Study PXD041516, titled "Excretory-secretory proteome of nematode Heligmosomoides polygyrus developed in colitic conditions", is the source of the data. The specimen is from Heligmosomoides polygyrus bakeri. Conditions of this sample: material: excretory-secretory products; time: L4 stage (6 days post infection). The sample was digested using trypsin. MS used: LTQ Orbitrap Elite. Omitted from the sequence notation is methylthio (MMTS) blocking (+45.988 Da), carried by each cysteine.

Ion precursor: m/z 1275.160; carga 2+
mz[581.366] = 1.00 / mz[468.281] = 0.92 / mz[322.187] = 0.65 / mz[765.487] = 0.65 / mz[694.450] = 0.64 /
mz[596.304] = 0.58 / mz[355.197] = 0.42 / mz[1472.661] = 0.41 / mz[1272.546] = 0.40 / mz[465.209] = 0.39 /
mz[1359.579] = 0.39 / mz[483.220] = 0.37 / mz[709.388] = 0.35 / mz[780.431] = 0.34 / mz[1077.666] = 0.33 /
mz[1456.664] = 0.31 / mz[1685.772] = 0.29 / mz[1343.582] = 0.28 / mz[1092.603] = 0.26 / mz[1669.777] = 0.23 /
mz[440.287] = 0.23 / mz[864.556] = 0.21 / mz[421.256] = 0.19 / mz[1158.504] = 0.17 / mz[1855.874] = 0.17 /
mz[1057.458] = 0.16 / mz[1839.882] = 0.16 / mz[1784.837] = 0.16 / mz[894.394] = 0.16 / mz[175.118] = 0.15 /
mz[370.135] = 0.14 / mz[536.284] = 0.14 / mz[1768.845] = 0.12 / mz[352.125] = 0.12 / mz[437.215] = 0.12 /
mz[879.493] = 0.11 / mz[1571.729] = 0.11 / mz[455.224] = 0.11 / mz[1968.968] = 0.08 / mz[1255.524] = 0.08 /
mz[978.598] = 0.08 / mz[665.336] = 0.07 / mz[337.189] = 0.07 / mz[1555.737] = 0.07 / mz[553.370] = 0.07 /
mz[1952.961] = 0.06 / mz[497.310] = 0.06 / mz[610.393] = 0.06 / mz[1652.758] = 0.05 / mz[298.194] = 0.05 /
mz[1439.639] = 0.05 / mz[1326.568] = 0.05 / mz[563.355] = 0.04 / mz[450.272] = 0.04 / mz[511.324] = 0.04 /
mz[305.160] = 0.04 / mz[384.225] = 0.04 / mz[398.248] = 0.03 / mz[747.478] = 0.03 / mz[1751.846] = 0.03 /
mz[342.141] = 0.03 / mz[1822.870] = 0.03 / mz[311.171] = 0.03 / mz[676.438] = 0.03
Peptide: [+26.0157]-LGTGLLLAVNVLSNTYDNEDVFR - probable, 90%
Modified residues: an acetaldehyde adduct on the N-terminus
Monoisotopic mass: 2548.3173 Da
Share of listed intensity explained: 65%
Bonds covered: 17 of 22
Observed mass: 2548.305 Da
Interpreted peaks:
y1: 175.12
y2: 322.19
y3: 421.26
y4: 536.28
y7: 894.39
y8: 1057.46
y9: 1158.50
y10: 1272.55
y11: 1359.58
y12: 1472.66
y13: 1571.73
y14: 1685.77
y15: 1784.84
y16: 1855.87
y17: 1968.97
b4: 355.20
b5: 468.28
b6: 581.37
b7: 694.45
b8: 765.49
b9: 864.56
b10: 978.60
b11: 1077.67
y2-17: 305.16
y10-17: 1255.52
b4-18: 337.19
b5-18: 450.27
b6-18: 563.36
b7-18: 676.44
b8-18: 747.48
a5: 440.29
a6: 553.37
internal AVNV: 384.23